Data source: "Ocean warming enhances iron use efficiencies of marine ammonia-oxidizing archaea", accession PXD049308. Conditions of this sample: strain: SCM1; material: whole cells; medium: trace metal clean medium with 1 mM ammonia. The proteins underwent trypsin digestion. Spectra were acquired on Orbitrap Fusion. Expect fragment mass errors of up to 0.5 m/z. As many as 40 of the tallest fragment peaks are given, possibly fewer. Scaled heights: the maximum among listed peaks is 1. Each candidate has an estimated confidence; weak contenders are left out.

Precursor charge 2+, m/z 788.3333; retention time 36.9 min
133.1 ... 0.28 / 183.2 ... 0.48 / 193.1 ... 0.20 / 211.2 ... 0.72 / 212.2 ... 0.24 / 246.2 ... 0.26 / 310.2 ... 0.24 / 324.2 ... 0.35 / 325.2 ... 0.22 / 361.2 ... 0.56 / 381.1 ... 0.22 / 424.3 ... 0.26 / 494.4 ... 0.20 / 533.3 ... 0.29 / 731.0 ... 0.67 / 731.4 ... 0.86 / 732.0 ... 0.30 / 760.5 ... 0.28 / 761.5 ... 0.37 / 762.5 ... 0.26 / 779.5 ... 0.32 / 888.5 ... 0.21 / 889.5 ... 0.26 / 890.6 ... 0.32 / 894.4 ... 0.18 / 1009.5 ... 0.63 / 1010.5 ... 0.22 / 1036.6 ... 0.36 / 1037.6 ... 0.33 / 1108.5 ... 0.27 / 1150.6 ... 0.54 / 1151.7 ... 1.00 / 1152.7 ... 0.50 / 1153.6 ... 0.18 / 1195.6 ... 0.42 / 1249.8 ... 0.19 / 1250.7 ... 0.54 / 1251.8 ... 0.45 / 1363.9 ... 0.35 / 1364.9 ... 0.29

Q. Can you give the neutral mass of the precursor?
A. 1574.652 Da, from (m/z − 1.00728) × 2.

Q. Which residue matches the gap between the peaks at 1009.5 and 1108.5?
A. The gap amounts to 99.0; the matching residue is valine (V) at residue mass 99.1.

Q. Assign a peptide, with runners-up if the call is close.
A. GYC[Carbamidomethyl]SVDDFVGDWR
Probability correct: 99%
Lower-ranked matches: none found

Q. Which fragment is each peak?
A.
m/z 193.1: a2
m/z 361.2: y2
m/z 381.1: b3
m/z 533.3: y4
m/z 894.4: y7
m/z 1009.5: y8
m/z 1010.5: y8 isotope
m/z 1108.5: y9
m/z 1195.6: y10

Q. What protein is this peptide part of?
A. Uncharacterized protein (Nmar_1550, A9A5W8), residues 152 to 164.

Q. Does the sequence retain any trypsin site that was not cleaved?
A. None were missed.

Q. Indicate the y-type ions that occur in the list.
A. y2, y4, y7, y8, y9 and y10.